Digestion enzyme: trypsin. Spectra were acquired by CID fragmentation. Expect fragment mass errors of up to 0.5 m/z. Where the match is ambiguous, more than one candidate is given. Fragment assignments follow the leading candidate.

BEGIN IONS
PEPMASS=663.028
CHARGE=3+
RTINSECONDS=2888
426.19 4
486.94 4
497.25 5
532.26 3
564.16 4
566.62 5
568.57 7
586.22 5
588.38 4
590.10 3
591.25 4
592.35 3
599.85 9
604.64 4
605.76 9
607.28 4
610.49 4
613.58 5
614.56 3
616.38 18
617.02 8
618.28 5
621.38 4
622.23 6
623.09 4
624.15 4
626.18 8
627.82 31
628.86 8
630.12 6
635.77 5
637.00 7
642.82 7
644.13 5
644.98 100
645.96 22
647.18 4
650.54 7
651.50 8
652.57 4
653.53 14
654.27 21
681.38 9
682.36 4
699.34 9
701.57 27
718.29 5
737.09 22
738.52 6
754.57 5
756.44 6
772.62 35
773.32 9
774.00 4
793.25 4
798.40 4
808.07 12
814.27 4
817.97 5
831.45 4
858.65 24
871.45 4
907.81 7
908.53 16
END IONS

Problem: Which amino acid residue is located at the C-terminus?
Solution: Lysine, written K.

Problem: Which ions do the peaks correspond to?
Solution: 605.76 = y19³⁺, 616.38 = y12²⁺, 644.98 = y13²⁺, 681.38 = b8-H2O, 682.36 = b8-H2O 13C, 699.34 = b8 or b16²⁺, 701.57 = y14²⁺, 737.09 = y15²⁺, 756.44 = b9, 772.62 = y16²⁺, 808.07 = y17²⁺, 858.65 = y18²⁺

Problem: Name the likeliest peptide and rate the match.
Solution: ATVTAAALGVDPTAASSDIKK (high, 99%)

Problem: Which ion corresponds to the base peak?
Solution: The peak at m/z 644.98 is assigned to y13²⁺, which represents the last 13 residues (GVDPTAASSDIKK), charge 2+.